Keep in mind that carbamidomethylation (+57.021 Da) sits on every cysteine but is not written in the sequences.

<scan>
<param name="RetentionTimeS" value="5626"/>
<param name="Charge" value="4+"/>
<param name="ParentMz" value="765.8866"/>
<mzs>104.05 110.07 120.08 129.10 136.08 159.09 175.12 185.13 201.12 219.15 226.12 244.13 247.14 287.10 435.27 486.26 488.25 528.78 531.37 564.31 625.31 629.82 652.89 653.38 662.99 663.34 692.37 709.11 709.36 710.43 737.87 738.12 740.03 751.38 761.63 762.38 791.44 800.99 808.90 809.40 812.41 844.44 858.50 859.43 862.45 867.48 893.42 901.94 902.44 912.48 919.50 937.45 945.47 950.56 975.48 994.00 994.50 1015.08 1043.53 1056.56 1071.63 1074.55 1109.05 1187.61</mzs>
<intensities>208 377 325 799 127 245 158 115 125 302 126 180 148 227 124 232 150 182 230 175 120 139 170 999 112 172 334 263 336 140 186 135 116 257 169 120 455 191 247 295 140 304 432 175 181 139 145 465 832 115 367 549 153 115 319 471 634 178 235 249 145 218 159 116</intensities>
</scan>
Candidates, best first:
1. LDKETTGVMVLAWDKDMAHQVQELFR - 99%
PTMs: none | Theoretical neutral mass: 3059.5209 Da | Mass error: -1.2 ppm | Explained intensity: 50% | Bond coverage: 15 of 25 | Precursor neutral mass: 3059.517 Da | Order taken from the database: L1-E4, T5-V8, A12-W13, K15-D16, M17-A18, L24-F25
Assigned peaks:
104.05,imm M
110.07,imm H
120.08,imm F
159.09,imm W
175.12,y1
185.13,int. LA
201.12,a2
244.13,int. DK
435.27,y3
486.26,b4
488.25,b9 2+
528.78,y8 2+
564.31,y4
625.31,y15 3+
629.82,y10 2+
662.99,y16 3+
692.37,y5
751.38,y12 2+
761.63,precursor-NH3 4+
791.44,y6
808.90,y13 2+
809.40,y13 2+ isotope
844.44,b8
919.50,y7
937.45,y15 2+
975.48,b9
994.00,y16 2+
994.50,y16 2+ isotope
1043.53,y17 2+
1056.56,y8
1074.55,b10
1109.05,y18 2+

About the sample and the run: The analysed material came from Homo sapiens. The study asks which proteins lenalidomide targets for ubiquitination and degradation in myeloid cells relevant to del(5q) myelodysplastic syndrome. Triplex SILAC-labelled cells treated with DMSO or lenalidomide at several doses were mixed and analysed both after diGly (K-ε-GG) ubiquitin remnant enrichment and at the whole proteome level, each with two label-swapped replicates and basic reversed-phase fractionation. The sample: extract: whole proteome; method: triplex SILAC (light/medium/heavy), basic reversed-phase fractionation, Q Exactive; silac mix: light DMSO, medium lenalidomide 1 uM, heavy lenalidomide 10 uM; fraction: 02. Digestion was done with trypsin. Peptide fragmentation: HCD.